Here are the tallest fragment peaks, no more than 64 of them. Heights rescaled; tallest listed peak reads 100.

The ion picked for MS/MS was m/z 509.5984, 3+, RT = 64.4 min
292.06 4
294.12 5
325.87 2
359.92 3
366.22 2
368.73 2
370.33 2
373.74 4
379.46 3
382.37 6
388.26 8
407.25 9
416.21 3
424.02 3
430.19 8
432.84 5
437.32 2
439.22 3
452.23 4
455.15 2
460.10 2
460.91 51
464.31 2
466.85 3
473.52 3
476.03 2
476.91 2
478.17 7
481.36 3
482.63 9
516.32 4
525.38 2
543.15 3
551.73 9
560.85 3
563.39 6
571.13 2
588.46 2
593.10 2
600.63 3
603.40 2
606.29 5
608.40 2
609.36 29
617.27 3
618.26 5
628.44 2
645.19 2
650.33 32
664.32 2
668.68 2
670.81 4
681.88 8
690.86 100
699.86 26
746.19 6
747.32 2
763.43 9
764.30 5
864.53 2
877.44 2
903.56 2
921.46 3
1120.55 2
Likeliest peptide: LRHVGSNLC[+57.0215]LDSR - high
Modified residues: carbamidomethylation on C9
Share of listed intensity explained: 19%
Observed mass: 1525.773 Da
Fragment assignments:
- y5, 650.33
- y6, 763.43
- y6²⁺, 382.37
- y8²⁺, 482.63
- y10, 1120.55
- y10²⁺, 560.85
- b3, 407.25
- b5, 563.39
- y10-H2O²⁺, 551.73

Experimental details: Organisms in this study: Mus musculus and Rattus norvegicus. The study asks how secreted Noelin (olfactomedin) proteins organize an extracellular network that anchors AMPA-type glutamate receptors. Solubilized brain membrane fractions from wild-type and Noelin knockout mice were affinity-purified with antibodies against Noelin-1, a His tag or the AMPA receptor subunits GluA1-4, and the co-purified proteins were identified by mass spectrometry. The enzyme used for digestion was trypsin. Fragmentation: CID. The fragment scans are low resolution (about ±0.5 m/z).